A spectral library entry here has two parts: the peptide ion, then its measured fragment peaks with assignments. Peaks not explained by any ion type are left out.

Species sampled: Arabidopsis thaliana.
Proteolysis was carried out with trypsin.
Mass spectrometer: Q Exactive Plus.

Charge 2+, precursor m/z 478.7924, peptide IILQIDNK
84.045 1 imm. Q-NH3
84.081 3 imm. K-NH3
86.097 100 imm. L/I
101.071 2 imm. Q
129.102 9 y1-H2O
130.086 2 y1-NH3
147.113 4 y1
199.180 53 a2
227.175 20 b2
242.150 13 LQ internal
244.128 2 y2-NH3
261.156 13 y2
355.234 3 ILQ internal
357.175 2 QID internal
359.155 1 y3-NH3
376.182 8 y3
470.261 2 LQID internal
489.267 12 y4
599.314 2 y5-H2O
600.300 5 y5-NH3
617.325 6 y5
713.383 2 y6-NH3
730.409 30 y6
843.492 6 y7
How sure: secure

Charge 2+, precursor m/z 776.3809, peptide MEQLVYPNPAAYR
136.075 18 imm. Y
175.119 9 y1
185.165 3 LV-CO internal
212.102 4 PN internal
213.159 4 LV internal
214.155 9 QL-CO internal
233.095 7 a2
242.149 11 QL internal
258.108 8 EQ internal
261.090 15 b2
341.218 6 QLV internal
389.148 50 b3
474.237 6 a4
502.232 19 b4
560.281 6 y5-NH3
577.311 7 y5
601.302 7 b5
788.404 77 y7
951.467 100 y8
1050.536 44 y9
1163.622 17 y10
1274.656 4 y11-NH3
1291.673 5 y11
How sure: probable